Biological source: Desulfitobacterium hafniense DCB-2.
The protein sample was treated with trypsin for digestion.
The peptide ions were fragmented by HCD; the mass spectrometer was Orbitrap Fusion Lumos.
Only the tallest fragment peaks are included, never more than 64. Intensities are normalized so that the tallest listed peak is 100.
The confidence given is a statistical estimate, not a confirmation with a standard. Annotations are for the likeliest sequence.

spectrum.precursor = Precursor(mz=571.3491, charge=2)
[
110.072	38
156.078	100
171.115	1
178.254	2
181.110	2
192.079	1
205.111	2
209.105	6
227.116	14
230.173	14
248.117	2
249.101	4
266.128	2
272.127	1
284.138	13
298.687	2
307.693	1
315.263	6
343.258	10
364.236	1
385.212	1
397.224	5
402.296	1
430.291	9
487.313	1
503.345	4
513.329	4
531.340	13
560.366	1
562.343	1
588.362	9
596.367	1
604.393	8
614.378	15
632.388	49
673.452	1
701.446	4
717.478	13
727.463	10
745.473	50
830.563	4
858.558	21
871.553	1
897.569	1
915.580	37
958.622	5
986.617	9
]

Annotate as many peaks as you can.
156.08	y1
227.12	y2
284.14	y3
397.22	y4
343.26	b1
430.29	b2
531.34	b3
632.39	b4
745.47	b5
858.56	b6
915.58	b7
986.62	b8
209.11	y2-H2O
266.13	y3-H2O
513.33	b3-H2O
614.38	b4-H2O
727.46	b5-H2O
897.57	b7-H2O
315.26	a1
402.30	a2
503.35	a3
604.39	a4
717.48	a5
830.56	a6
958.62	a8
562.34	prec-H2O++
171.12	int LG
110.07	imm(H)
230.17	intact tag

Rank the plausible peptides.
{"[TMT6plex]-LSTTLLGAH": "99%"}

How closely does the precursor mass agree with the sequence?
Taking 571.3426 as the calculated m/z, the error equals +11.4 ppm.

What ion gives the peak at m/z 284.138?
The signal at m/z 284.138 is annotated y3: the last 3 residues (GAH), charge 1+.